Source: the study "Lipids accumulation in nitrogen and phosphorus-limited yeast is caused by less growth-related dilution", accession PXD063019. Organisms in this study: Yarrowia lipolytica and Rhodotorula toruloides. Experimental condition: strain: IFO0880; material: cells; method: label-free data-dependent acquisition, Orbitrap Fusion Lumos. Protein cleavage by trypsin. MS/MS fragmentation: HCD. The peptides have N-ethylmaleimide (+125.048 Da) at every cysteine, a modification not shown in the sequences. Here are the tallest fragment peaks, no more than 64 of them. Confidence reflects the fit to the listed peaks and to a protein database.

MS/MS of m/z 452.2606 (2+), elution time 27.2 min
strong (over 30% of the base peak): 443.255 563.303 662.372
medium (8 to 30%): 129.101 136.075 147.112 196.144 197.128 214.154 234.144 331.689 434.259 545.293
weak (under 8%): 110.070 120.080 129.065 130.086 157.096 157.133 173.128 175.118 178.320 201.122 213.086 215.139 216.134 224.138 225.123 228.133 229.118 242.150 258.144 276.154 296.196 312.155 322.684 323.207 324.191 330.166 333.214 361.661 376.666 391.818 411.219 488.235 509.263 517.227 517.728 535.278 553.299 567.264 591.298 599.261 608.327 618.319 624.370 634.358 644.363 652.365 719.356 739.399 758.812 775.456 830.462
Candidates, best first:
1. QLVETVSK, probability 99%
PTMs: none
Mass error: -0.7 ppm
Intensity explained: 75%
Bonds covered: 7 of 7
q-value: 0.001
Termini: one end was not made by the enzyme
Peak identities: 129.10 [y1-H2O], 130.09 [y1-NH3], 147.11 [y1], 173.13 [int TV-CO], 201.12 [int TV], 214.15 [a2], 216.13 [y2-H2O], 224.14 [b2-H2O], 225.12 [b2-NH3], 229.12 [int VE], 234.14 [y2], 242.15 [b2], 312.16 [int VET-H2O], 322.68 [y6-H2O²⁺], 323.21 [b3-H2O], 324.19 [b3-NH3], 330.17 [int VET], 331.69 [y6²⁺], 333.21 [y3], 434.26 [y4], 443.26 [prec-H2O²⁺], 545.29 [y5-H2O], 553.30 [b5-H2O], 563.30 [y5], 644.36 [y6-H2O], 652.37 [b6-H2O], 662.37 [y6], 739.40 [b7-H2O], 775.46 [y7]